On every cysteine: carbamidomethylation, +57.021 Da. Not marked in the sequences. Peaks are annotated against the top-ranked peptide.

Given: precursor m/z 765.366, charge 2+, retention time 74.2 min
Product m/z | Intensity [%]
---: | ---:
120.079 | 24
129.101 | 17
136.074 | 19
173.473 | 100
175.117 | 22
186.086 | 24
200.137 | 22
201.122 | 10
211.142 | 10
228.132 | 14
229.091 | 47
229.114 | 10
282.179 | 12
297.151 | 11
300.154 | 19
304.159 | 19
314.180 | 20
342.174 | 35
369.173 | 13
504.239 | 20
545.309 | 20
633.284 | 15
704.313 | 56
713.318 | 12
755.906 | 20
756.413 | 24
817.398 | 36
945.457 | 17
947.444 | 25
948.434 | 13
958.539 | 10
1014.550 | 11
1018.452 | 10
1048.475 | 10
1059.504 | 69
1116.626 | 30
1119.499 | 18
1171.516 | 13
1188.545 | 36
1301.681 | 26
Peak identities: y9 = 1059.504, y6 = 704.313, b2 = 229.091, y10 = 1188.545, y7 = 817.398, b3 = 342.174, y1 = 175.117, int(NL-CO) = 200.137, a3 = 314.180, y4 = 504.239, y2 = 304.159, y8 = 945.457, y5 = 633.284, int(NL) = 228.132, y10-NH3 = 1171.516, b6 = 713.318
Leading candidate: (carb)-ANLENQIAEAEER, 0.85
Chemical formula: C61H100N20O26
Calculated monoisotopic mass: 1528.7118 Da
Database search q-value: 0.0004
Measured neutral mass: 1528.717 Da
Order not shown by the fragments: A1-N2, A10-E11

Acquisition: The sample was obtained from Labeo rohita. Conditions of this sample: material: intestine tissue; treatment: vehicle (PBS injection); time: 48 hours post infection. Proteolytic enzyme: trypsin. Instrument: Orbitrap Fusion; fragmentation: HCD.